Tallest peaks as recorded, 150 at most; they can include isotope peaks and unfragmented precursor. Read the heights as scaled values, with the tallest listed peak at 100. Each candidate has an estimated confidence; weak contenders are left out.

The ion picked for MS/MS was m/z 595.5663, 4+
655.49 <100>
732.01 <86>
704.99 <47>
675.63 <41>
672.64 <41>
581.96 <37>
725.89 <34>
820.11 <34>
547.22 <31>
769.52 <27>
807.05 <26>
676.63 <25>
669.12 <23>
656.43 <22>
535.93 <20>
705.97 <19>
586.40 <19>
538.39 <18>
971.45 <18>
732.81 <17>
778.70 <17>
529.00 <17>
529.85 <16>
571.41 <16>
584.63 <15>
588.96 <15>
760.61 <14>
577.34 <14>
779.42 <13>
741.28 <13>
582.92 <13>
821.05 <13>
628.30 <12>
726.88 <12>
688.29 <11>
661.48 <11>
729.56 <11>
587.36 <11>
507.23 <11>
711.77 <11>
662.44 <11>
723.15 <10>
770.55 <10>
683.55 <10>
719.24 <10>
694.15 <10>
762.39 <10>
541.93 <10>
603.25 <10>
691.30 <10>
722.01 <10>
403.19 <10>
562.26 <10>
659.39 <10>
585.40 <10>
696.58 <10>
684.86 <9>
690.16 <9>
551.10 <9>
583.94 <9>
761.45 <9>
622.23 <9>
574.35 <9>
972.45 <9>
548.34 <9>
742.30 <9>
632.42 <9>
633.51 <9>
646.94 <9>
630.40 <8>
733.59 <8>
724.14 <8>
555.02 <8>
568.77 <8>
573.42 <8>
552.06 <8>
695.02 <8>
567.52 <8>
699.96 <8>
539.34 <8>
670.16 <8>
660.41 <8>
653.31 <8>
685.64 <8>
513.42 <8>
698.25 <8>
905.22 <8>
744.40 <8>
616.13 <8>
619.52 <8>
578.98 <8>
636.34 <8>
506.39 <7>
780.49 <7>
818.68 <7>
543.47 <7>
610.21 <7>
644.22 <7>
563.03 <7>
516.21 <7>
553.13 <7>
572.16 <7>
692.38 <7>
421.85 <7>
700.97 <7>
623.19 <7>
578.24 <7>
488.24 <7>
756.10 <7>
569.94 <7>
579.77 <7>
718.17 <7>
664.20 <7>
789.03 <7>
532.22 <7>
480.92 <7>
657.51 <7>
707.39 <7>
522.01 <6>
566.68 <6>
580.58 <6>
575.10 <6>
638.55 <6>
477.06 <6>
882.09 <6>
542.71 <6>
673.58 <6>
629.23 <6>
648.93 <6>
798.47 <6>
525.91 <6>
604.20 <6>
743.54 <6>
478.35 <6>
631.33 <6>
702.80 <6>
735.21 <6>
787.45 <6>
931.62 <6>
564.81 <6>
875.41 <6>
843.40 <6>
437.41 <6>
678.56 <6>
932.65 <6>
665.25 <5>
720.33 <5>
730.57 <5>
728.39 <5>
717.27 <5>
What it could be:
* SVLGDVGITEVFSDRADLSGITK, 0.99
Modifications: none
Chemical formula: C103H171N27O37
Bond coverage: 8 of 22
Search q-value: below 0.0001
Source protein: Alpha-1-antiproteinase (SERPINA1, P34955)
Species: Bos taurus
Fragment assignments: b11 2+ = 535.93; y15 3+ = 547.22; b6 = 571.41; y11 2+ = 581.96; b7 = 628.30; b7 isotope = 629.23; y12 2+ = 655.49; y13 2+ = 704.99; y21 3+ = 732.01; b8 = 741.28; y14 2+ = 769.52; y15 2+ = 820.11; b10 = 971.45; b10 isotope = 972.45

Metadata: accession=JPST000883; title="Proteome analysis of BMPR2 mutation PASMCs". This one is from Mus musculus. The proteins were cleaved with trypsin. Recorded on Orbitrap Fusion ETD. The fragment scans are low resolution (about ±0.5 m/z).